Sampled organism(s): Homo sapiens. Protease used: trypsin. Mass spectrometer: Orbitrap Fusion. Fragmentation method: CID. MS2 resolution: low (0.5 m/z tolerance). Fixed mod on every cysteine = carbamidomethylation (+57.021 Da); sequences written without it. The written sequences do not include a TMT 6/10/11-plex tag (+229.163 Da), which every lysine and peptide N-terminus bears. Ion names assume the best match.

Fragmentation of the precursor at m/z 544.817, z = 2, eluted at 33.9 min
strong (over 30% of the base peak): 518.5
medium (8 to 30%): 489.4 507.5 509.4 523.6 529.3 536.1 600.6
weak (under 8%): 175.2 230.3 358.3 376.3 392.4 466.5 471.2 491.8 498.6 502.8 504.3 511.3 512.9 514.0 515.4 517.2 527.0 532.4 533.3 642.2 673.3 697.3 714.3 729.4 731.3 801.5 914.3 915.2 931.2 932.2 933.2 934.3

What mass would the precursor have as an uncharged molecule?
Neutral mass: 1087.619 Da; formula: (m/z − 1.00728) × 2.

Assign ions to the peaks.
175.2 -> y1+, 489.4 -> y4+, 600.6 -> b3+, 801.5 -> b5+, 697.3 -> b4-NH3+, 536.1 -> prec-H2O++

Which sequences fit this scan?
QLENSLR (prob. 0.99)

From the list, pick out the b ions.
b3 and b5.

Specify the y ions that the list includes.
y1 and y4.

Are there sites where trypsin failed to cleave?
No.

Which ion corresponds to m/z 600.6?
The ion b3+ accounts for m/z 600.6: the first 3 residues (QLE), charge 1+.